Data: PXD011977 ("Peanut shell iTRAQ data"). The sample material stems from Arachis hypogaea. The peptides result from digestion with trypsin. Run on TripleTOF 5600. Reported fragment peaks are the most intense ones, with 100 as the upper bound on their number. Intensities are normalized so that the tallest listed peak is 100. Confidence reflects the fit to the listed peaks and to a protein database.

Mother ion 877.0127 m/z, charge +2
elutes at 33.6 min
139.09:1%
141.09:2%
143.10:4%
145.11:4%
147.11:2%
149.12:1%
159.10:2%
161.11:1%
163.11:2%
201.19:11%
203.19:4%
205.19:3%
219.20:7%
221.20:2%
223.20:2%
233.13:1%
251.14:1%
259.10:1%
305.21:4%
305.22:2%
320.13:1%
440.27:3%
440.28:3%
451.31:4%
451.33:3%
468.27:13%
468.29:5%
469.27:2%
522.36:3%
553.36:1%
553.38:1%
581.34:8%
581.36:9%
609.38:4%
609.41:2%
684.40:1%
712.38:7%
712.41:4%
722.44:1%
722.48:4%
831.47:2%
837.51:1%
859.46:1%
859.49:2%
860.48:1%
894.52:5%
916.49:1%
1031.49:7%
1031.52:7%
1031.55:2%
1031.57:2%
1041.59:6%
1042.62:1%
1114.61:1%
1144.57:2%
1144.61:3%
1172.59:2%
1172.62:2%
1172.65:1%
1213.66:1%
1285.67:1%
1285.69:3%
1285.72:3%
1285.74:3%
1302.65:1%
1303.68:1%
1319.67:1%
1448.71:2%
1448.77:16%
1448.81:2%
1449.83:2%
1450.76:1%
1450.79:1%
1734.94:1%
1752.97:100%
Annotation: {"y1": 451.31, "y2": 522.36, "y3": 609.38, "y4": 722.48, "y5": 837.51, "y6": 894.52, "y7": 1041.59, "y8": 1172.62, "y9": 1285.72, "b1": 468.27, "b2": 581.36, "b3": 712.41, "b4": 859.46, "b5": 916.49, "b6": 1031.52, "b7": 1144.61, "b9": 1302.65, "a1": 440.28, "a2": 553.36, "a3": 684.40, "p": 1752.97}
What it could be:
1) [iTRAQ8plex]-YLMFGDISAK[iTRAQ8plex] | high, 99%
Mass error: +20.9 ppm
Share of listed intensity explained: 54%
Bonds covered: 9 of 9
Observed mass: 1752.011 Da
Order not fixed by the main ion series: none